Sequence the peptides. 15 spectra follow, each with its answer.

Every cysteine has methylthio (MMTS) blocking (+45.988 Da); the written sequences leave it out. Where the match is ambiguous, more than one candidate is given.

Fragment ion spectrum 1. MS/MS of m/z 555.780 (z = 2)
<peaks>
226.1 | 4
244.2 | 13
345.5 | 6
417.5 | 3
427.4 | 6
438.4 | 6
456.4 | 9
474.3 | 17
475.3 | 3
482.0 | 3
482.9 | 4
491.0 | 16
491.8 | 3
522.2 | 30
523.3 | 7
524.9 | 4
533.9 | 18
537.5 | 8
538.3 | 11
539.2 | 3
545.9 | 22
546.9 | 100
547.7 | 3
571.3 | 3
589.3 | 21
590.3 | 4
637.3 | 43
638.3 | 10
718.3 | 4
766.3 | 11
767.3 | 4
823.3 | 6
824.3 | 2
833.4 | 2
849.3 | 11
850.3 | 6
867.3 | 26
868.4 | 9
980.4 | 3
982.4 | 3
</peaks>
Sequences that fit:
#1 RIHDDETPK | 0.99
PTMs: none
Calculated mass: 1109.5465 Da
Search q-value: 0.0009
Species: Bemisia tabaci
Fragment assignments: 546.9: precursor-H2O++ | 637.3: b5 | 522.2: b4 | 867.3: b7 | 589.3: y5 | 474.3: y4 | 244.2: y2 | 766.3: b6 | 849.3: b7-H2O | 638.3: b5 iso1 | 868.4: b7 iso1 | 523.3: b4 iso1 | 823.3: y7-H2O | 590.3: y5 iso1 | 226.1: y2-H2O | 767.3: b6 iso1 | 571.3: y5-H2O | 475.3: y4 iso1

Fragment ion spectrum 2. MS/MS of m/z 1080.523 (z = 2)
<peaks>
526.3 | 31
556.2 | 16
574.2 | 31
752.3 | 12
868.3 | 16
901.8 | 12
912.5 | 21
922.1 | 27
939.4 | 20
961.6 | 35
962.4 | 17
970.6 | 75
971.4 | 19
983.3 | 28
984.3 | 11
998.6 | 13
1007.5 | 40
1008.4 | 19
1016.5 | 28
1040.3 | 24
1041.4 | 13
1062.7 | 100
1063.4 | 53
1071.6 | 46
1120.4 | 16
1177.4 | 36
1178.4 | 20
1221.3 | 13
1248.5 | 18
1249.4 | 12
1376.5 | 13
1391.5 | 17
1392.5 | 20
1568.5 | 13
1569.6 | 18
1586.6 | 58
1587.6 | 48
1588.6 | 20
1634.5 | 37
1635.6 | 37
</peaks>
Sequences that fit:
#1 YGHSEPLQAHTAVQDAHGNK | 0.90
PTMs: none
Calculated mass: 2159.0144 Da
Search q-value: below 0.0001
Species: Bemisia tabaci
Fragment assignments: 970.6: y18++ | 1586.6: y15 | 1587.6: y15 iso1 | 1071.6: precursor-H2O++ | 1007.5: b19++ | 1635.6: b15 iso1 | 1634.5: b15 | 1177.4: y11 | 574.2: b5 | 526.3: y5 | 983.3: b9 | 1040.3: y10 | 912.5: b8 | 1178.4: y11 iso1 | 939.4: y9 | 1248.5: y12 | 1391.5: b13 | 556.2: b5-H2O | 868.3: y8 | 1120.4: b10 | 1221.3: b11 | 1041.4: y10 iso1 | 1376.5: y13 | 752.3: y7-NH3 | 1249.4: y12 iso1 | 901.8: y17++ | 984.3: b9 iso1

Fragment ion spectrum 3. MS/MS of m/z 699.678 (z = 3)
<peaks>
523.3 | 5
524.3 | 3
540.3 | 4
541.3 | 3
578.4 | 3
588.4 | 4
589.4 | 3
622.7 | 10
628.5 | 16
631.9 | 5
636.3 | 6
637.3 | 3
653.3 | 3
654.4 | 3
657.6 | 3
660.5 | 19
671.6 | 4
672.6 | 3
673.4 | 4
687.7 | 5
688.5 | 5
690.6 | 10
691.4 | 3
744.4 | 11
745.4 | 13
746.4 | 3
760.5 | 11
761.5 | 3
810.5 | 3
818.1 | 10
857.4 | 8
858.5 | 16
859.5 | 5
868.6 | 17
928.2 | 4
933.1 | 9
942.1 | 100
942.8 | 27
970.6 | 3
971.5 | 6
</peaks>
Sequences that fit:
#1 TIFTDISGPFM[Oxidation]VQQHFGR | 0.99
PTMs: oxidation on M11
Calculated mass: 2096.0149 Da
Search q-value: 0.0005
Species: Bemisia tabaci
Fragment assignments: 942.1: y16++ | 660.5: y11++ | 868.6: y15++ | 628.5: y16+++ | 760.5: y13++ | 818.1: y14++ | 631.9: y10++ | 673.4: b6-H2O | 578.4: b5

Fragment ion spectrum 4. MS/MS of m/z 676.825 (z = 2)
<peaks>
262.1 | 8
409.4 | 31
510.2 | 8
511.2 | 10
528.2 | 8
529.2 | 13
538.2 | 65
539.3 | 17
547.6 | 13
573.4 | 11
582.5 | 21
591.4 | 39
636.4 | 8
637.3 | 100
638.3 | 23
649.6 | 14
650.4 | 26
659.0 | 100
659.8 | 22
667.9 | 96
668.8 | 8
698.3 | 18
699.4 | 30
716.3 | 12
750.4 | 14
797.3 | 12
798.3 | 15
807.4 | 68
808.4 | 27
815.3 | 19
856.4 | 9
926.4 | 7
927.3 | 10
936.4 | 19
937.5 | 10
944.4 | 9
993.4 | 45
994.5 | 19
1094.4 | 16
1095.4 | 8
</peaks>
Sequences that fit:
#1 GNSTGEGIVEFSR | 0.99
PTMs: none
Calculated mass: 1351.6368 Da
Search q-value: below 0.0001
Species: Bemisia tabaci
Fragment assignments: 637.3: y5 | 667.9: precursor-H2O++ | 807.4: y7 | 538.2: y4 | 993.4: y9 | 591.4: y11++ | 808.4: y7 iso1 | 638.3: y5 iso1 | 994.5: y9 iso1 | 815.3: b9 | 936.4: y8 | 698.3: b8-H2O | 539.3: y4 iso1 | 1094.4: y10 | 798.3: b9-NH3 | 750.4: y6 | 529.2: b6-NH3 | 547.6: y10++ | 716.3: b8 | 797.3: b9-H2O | 927.3: b10-NH3 | 937.5: y8 iso1 | 944.4: b10 | 262.1: y2 | 528.2: b6-H2O | 1095.4: y10 iso1 | 926.4: b10-H2O

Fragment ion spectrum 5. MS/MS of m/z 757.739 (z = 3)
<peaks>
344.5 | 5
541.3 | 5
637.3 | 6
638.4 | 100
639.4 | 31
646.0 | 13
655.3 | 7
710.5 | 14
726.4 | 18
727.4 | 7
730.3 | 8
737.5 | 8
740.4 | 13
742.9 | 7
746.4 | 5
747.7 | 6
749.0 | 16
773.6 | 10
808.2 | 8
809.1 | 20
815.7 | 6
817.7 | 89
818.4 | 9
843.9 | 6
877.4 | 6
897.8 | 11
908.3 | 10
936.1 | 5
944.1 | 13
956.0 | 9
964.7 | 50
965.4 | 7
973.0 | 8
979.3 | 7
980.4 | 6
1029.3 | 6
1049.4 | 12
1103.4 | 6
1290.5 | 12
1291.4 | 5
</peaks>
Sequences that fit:
#1 DVEPITAPIFSYSNVPGPLVR | 0.90
PTMs: none
Calculated mass: 2270.1947 Da
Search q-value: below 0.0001
Species: Bemisia tabaci
Fragment assignments: 638.4: y6 | 817.7: b15++ | 964.7: y18++ | 639.4: y6 iso1 | 809.1: y15++ | 726.4: b7 | 1049.4: b20++ | 773.6: y14++ | 956.0: y18-NH3++ or y18-H2O++ | 737.5: y7 | 655.3: b6 | 727.4: b7 iso1 | 637.3: b6-H2O | 1029.3: y19++ | 541.3: y5

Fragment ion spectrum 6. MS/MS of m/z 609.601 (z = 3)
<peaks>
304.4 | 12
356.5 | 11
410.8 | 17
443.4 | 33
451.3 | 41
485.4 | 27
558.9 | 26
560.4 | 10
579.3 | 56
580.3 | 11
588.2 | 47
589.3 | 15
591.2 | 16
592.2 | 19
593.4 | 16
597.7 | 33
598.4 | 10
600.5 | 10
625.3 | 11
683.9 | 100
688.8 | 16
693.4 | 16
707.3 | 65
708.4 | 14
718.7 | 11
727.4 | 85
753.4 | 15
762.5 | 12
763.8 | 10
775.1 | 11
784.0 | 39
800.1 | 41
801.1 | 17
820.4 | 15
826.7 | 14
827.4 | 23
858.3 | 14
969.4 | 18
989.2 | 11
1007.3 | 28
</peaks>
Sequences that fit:
#1 EMLSYSFCLQQFER | 0.99
PTMs: only the fixed ones
Calculated mass: 1825.7837 Da
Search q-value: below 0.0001
Species: Bemisia tabaci
Fragment assignments: 683.9: y10++ | 727.4: y11++ | 707.3: y5 | 579.3: y4 | 451.3: y3 | 784.0: y12++ | 1007.3: b8 | 485.4: y7++ | 558.9: y8++ | 969.4: y7 | 410.8: y6++ | 693.4: b6-H2O | 688.8: b11++ | 820.4: y6 | 753.4: b12-H2O++ | 858.3: b7 | 826.7: b13++ | 708.4: y5 iso1 | 762.5: b12++ | 580.3: y4 iso1

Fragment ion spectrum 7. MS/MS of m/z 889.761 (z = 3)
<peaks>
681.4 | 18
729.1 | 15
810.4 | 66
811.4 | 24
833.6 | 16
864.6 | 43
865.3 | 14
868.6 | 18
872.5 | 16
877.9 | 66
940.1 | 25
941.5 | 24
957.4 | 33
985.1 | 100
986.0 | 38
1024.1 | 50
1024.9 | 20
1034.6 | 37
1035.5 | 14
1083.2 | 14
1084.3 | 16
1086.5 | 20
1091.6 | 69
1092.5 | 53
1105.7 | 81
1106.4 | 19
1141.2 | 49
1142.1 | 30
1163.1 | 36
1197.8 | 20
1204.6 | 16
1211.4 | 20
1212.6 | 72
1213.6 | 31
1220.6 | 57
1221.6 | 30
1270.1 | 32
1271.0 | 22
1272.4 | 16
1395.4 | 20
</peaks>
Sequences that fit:
#1 KVDDYGFDGVDLAWEFPPDKEPK | 0.99
PTMs: none
Calculated mass: 2666.2540 Da
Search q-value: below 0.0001
Species: Bemisia tabaci
Fragment assignments: 1105.7: y19++ | 1212.6: b21++ | 810.4: y7 | 1220.6: y21++ | 1024.1: y18++ | 864.6: y15++ | 1163.1: y20++ | 957.4: y8 | 1270.1: y22++ | 940.1: b8 | 811.4: y7 iso1 | 1086.5: y9 | 1395.4: b13 | 1211.4: b11 | 1084.3: b19++ | 1272.4: y10 | 729.1: y12++

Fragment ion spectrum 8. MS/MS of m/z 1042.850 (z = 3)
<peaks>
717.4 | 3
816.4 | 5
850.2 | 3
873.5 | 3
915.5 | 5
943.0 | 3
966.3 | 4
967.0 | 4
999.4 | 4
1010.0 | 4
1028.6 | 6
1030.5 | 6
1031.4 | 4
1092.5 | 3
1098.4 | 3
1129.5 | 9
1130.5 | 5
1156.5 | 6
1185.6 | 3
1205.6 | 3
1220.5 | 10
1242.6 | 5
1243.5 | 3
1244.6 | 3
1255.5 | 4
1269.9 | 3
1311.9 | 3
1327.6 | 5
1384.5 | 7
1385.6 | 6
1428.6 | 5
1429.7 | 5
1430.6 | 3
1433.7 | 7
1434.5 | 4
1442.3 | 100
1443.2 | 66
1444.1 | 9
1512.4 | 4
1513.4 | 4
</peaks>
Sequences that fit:
#1 TEDQTLKEFYEQWGEIVDVVVMKDPK | 0.99
PTMs: none
Calculated mass: 3125.5267 Da
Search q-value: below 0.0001
Species: Bemisia tabaci
Fragment assignments: 1442.3: b24++ | 1220.5: y20++ | 1129.5: y10 | 1030.5: y9 | 1428.6: y13 | 1429.7: y13 iso1 | 1130.5: y10 iso1 | 915.5: y8 | 1242.6: y11 | 1031.4: y9 iso1 | 999.4: b16++ | 1255.5: b10 | 1205.6: b20++ | 717.4: y6 | 943.0: b15++ | 1092.5: b9 | 1243.5: y11 iso1

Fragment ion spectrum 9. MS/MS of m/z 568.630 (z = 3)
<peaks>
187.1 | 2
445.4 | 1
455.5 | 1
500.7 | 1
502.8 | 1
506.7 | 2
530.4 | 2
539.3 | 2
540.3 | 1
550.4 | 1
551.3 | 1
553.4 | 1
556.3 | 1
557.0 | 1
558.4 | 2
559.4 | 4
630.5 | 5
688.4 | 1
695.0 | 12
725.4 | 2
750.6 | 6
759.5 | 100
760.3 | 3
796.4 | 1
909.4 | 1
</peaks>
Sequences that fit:
#1 SVEELSNEKAELLDK | 0.99
PTMs: none
Calculated mass: 1702.8625 Da
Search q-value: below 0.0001
Species: Bemisia tabaci
Fragment assignments: 759.5: y13++ or b7 | 695.0: y12++ | 750.6: y13-H2O++ | 630.5: y11++ | 558.4: b5 | 506.7: y13+++ | 187.1: b2

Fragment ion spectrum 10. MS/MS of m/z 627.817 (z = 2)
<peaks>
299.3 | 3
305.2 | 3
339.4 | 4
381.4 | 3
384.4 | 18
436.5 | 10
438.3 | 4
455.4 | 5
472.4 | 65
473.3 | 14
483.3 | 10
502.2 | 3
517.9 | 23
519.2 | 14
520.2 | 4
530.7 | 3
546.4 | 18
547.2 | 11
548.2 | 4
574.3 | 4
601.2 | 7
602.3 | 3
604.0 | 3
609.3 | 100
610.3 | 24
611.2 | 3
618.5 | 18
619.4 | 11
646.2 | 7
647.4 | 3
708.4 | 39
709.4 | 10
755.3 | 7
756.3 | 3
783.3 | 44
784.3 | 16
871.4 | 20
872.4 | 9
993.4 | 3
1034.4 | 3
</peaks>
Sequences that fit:
#1 YGYYVHPLSR | 0.99
PTMs: none
Calculated mass: 1253.6193 Da
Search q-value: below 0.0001
Species: Bemisia tabaci
Fragment assignments: 609.3: y5 | 472.4: y4 | 783.3: b6 | 708.4: y6 | 610.3: y5 iso1 | 517.9: y8++ | 871.4: y7 | 546.4: y9++ | 784.3: b6 iso1 | 473.3: y4 iso1 | 547.2: b4 | 709.4: y6 iso1 | 436.5: y7++ | 872.4: y7 iso1 | 646.2: b5 | 755.3: a6 | 548.2: b4 iso1 | 647.4: b5 iso1 | 993.4: b8 | 1034.4: y8 | 305.2: y5++

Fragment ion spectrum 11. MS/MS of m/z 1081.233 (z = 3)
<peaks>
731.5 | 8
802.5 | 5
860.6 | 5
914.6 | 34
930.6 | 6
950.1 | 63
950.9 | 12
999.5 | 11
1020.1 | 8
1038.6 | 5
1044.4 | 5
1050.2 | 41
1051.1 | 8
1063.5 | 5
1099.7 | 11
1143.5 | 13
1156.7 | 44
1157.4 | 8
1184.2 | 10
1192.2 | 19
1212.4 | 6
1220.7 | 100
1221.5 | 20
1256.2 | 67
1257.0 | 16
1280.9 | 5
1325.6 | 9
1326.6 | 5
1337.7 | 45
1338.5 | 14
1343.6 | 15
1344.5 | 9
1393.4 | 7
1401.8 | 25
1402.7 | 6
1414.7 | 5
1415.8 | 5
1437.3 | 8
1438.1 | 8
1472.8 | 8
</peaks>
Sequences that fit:
#1 ALIAAQYAGANVTVAPNFVFGETNKSEAFLK | 0.90
PTMs: none
Calculated mass: 3240.6819 Da
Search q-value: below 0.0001
Species: Bemisia tabaci
Fragment assignments: 1220.7: y23++ | 1256.2: y24++ | 950.1: y17++ | 1337.7: y25++ | 1156.7: y21++ | 1050.2: y19++ | 914.6: y16++ | 1401.8: y26++ | 1192.2: y22++ | 1343.6: b14 | 1143.5: b12 | 999.5: y18++ | 1099.7: y20++ | 1344.5: b14 iso1 | 1020.1: y29+++ | 1437.3: y27++ | 1472.8: y28++ | 731.5: b7 | 930.6: b10 | 1415.8: b15 iso1 | 1044.4: b11 | 1038.6: b21++ | 1414.7: b15 | 802.5: b8

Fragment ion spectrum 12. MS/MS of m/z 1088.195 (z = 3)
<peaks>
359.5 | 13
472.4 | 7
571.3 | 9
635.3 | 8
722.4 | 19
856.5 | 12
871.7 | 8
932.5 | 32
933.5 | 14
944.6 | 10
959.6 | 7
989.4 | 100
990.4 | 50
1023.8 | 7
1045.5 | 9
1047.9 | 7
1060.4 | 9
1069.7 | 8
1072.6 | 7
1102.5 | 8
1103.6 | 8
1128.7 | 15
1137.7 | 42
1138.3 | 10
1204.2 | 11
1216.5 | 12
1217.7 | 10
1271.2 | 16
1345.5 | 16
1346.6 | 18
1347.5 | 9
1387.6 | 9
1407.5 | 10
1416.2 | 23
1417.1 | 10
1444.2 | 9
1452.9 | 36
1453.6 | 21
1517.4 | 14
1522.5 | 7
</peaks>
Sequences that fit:
#1 KLETVWVSCEGENPADIENIGPISYLPSR | 0.90
PTMs: only the fixed ones
Calculated mass: 3261.5686 Da
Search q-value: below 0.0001
Species: Bemisia tabaci
Fragment assignments: 989.4: y9 | 990.4: y9 iso1 | 1137.7: b20++ | 1452.9: b26++ | 932.5: y8 | 722.4: y6 | 1346.6: y24++ | 1271.2: b23++ | 1345.5: y12 | 1128.7: b20-H2O++ | 933.5: y8 iso1 | 1216.5: y11 | 856.5: b7 | 1204.2: y22++ | 1407.5: b12 | 1217.7: y11 iso1 | 571.3: b5 | 1444.2: b26-NH3++ or b26-H2O++ | 871.7: y16++ | 1102.5: y10 | 635.3: y5 | 959.6: b17++ | 1023.8: b18++

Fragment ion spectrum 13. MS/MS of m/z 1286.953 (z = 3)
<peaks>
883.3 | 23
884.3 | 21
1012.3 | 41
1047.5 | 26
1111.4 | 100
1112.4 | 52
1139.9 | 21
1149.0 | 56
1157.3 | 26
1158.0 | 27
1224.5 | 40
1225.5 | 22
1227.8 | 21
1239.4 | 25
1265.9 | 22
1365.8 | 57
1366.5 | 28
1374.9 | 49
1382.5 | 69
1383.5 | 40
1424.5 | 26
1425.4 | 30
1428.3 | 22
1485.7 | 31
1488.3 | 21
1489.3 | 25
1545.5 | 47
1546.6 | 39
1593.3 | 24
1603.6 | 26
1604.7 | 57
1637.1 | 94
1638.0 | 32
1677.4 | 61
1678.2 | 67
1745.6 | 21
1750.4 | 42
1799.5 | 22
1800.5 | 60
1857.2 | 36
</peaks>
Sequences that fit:
#1 IFVGGLSTDLTDDDIKNYFAQYGTIVETEM[Oxidation]PFDK | 0.90
PTMs: oxidation on M30
Calculated mass: 3857.8234 Da
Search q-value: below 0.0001
Species: Bemisia tabaci
Fragment assignments: 1111.4: y9 | 1637.1: y28++ | 1382.5: y12 | 1677.4: b30++ | 1365.8: b25-H2O++ | 1149.0: y19++ | 1112.4: y9 iso1 | 1374.9: b25++ | 1545.5: y13 | 1750.4: y31++ | 1012.3: y8 | 1224.5: y10 | 1383.5: y12 iso1 | 1546.6: y13 iso1 | 1857.2: b33++ | 1158.0: b21++ | 1424.5: b26++ | 1603.6: b29++ | 1239.4: b22++ | 1593.3: y27++ | 883.3: y7 | 1799.5: b32++ | 1225.5: y10 iso1 | 1428.3: y24++ | 1139.9: y19-H2O++

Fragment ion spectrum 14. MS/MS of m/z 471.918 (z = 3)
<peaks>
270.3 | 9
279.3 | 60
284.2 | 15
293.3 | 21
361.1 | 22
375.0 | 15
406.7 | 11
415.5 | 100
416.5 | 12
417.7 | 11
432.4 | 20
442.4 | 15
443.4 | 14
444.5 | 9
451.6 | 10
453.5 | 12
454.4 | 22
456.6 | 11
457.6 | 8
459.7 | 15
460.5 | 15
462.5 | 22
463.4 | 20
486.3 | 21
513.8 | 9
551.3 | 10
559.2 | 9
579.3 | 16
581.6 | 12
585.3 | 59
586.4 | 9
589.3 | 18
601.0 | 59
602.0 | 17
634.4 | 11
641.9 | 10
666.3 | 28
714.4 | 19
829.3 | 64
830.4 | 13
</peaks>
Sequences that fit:
#1 LRDTVYDYLQK | 0.99
PTMs: none
Calculated mass: 1412.7300 Da
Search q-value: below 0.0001
Species: Bemisia tabaci
Fragment assignments: 415.5: y6++ | 829.3: y6 | 585.3: b5 | 666.3: y5 | 293.3: b5++ | 486.3: b4 | 432.4: b7++ | 375.0: b6++ | 830.4: y6 iso1 | 634.4: b10++ | 551.3: y4 | 513.8: b8++ | 270.3: b2 | 586.4: b5 iso1

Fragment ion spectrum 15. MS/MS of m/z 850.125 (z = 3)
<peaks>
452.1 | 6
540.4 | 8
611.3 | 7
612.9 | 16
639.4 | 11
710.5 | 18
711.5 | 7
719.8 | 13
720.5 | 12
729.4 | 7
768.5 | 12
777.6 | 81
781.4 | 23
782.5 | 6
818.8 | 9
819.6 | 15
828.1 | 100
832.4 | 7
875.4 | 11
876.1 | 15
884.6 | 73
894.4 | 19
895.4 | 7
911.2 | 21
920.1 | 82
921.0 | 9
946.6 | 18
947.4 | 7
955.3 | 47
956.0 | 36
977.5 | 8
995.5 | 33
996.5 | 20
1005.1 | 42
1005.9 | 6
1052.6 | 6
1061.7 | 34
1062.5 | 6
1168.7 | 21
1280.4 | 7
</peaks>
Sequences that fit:
#1 VLDVLVAALTDTLNEHPELTSAAR | 0.90
PTMs: none
Calculated mass: 2547.3544 Da
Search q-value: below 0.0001
Species: Bemisia tabaci
Fragment assignments: 828.1: y15++ | 920.1: y17++ | 777.6: y14++ | 884.6: y16++ | 955.3: y18++ | 1005.1: y19++ | 1061.7: y20++ | 995.5: b10 | 781.4: b8 | 1168.7: y22++ | 911.2: y17-H2O++ | 996.5: b10 iso1 | 894.4: b9 | 710.5: b7 | 946.6: y18-H2O++ | 612.9: y11++ | 719.8: y13++ or b14++ | 768.5: y14-H2O++ | 639.4: b6 | 875.4: y16-H2O++ | 818.8: y15-H2O++ | 977.5: b10-H2O | 540.4: b5 | 611.3: a6 | 711.5: b7 iso1 | 895.4: b9 iso1 | 729.4: y7-H2O | 1052.6: y20-H2O++ | 782.5: b8 iso1

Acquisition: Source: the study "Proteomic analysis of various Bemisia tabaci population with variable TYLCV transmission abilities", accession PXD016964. The sample originates from Bemisia tabaci. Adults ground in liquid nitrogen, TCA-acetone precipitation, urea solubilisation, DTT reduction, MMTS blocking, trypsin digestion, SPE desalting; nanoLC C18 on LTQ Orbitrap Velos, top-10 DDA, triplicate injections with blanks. Sample details: material: whole adult insects; medium: cotton seedlings. Enzyme: trypsin. Acquisition was done on LTQ Orbitrap Velos. Fragment m/z values are accurate only to about 0.5.